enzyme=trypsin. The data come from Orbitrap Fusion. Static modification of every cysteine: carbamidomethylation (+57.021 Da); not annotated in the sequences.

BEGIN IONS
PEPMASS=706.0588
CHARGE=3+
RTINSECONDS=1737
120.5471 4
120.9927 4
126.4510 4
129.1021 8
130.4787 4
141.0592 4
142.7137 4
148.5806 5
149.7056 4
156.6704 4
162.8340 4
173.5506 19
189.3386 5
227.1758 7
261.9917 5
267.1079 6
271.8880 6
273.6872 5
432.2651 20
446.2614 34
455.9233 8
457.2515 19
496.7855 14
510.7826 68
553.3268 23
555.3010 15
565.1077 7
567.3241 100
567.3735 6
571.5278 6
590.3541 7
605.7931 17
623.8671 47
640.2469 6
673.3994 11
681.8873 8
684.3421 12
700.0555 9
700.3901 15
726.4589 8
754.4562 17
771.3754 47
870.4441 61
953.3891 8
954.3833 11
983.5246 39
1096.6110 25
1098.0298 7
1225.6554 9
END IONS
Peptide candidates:
1. KRQEVIHELIVSEGSHVR (90%)
Theoretical neutral mass: 2115.1549 Da
Precursor mass error: -0.1 ppm
Bond coverage: 8 of 17
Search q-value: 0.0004
Neutral mass: 2115.155 Da
Residues whose order the peaks leave open: K1-I6, G14-R18
Peak identities: int LI (227.1758), int HE (267.1079), b7++ (446.2614), b8++ (510.7826), y5 (555.3010), b9++ (567.3241), b10++ (623.8671), b11++ (673.3994), y6 (684.3421), prec-H2O+++ (700.0555), prec-NH3+++ (700.3901), a6 (726.4589), b6 (754.4562), y7 (771.3754), y8 (870.4441), y9 (983.5246), y10 (1096.6110), y11 (1225.6554)